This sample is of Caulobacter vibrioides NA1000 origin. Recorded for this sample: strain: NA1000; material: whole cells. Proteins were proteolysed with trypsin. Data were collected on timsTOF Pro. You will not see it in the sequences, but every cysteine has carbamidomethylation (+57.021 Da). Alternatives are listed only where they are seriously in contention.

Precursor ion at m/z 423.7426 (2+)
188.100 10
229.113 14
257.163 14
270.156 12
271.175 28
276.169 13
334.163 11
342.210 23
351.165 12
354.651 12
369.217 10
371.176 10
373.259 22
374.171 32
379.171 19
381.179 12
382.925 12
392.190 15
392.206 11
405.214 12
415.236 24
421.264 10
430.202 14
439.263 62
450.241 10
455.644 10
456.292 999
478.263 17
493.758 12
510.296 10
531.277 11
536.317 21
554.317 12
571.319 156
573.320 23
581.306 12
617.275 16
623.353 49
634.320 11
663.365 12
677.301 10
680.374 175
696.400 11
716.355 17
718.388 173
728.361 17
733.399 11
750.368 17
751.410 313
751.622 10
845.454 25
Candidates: {"KFDPAIR": "80%", "another sequence or form": "20%"}
Peak assignments: 456.292 y4, 718.388 y6, 571.319 y5, 439.263 y4-NH3, 374.171 b3-NH3, 271.175 y2-NH3, 415.236 precursor-NH3^2, 342.210 y3-NH3, 276.169 b2